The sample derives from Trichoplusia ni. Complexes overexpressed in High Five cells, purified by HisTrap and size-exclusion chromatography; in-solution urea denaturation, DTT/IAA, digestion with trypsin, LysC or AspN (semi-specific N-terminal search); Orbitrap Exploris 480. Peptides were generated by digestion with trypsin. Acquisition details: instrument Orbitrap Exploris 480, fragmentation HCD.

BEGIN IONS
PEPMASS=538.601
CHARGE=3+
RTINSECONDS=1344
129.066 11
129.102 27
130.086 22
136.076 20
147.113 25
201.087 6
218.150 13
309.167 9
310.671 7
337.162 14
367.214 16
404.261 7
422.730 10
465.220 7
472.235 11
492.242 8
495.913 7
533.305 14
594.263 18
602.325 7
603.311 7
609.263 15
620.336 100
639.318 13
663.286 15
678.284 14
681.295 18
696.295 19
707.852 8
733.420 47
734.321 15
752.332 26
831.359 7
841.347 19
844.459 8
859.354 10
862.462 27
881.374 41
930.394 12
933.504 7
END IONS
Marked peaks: 147.113 [y1], 404.261 [y3], 533.305 [y4], 620.336 [y5], 310.671 [y5++], 733.420 [y6], 367.214 [y6++], 862.462 [y7], 933.504 [y8], 639.318 [y12++], 707.852 [y13++], 472.235 [y13+++], 495.913 [y14+++], 129.066 [b2], 337.162 [b4], 465.220 [b6], 594.263 [b7], 681.295 [b8], 752.332 [b9], 881.374 [b10], 129.102 [y1-H2O], 130.086 [y1-NH3], 602.325 [y5-H2O], 603.311 [y5-NH3], 844.459 [y7-H2O], 422.730 [y7-H2O++], 663.286 [b8-H2O], 734.321 [b9-H2O], 309.167 [a4], 201.087 [int(AE)]
Ranked matches:
1. GAAHGAESAELSERTK (99%)
PTMs: none
Calculated monoisotopic mass: 1612.7805 Da
Intensity explained: 80%
Bonds covered: 12 of 15
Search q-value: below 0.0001
Source protein: Talin-1 isoform X1 (LOC113499982, A0A7E5W6Y1)
Neutral mass: 1612.781 Da